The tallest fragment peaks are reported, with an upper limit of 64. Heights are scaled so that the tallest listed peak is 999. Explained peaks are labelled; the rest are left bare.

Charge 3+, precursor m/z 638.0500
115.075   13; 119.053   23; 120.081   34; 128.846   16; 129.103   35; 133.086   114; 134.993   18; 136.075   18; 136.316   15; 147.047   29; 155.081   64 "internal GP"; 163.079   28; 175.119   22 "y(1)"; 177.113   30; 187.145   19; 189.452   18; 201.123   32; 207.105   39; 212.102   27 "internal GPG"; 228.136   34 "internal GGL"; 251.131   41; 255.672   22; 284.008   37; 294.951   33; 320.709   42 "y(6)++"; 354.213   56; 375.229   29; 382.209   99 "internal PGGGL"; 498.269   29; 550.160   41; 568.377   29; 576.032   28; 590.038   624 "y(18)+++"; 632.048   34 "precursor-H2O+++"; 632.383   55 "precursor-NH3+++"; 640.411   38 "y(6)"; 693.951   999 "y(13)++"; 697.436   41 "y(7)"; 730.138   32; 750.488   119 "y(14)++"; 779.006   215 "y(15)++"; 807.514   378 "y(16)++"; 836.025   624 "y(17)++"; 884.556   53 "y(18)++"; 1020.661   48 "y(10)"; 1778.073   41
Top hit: SGPGGGLPLRPLLGPALALR
Assignment confidence: 99%
Close rivals: none
Modifications: none
Intensity explained: 80%
From protein: Branched-chain alpha-ketoacid dehydrogenase kinase (BCKDK, O14874)
Protein positions: 9-28
Species: Homo sapiens
Neutral mass: 1911.128 Da
Stretches of unproven order: S1-G2, P8-R10, P11-L13, P15-L19

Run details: The biological source of the sample is Homo sapiens. Protein cleavage by trypsin. Fragmentation used: HCD.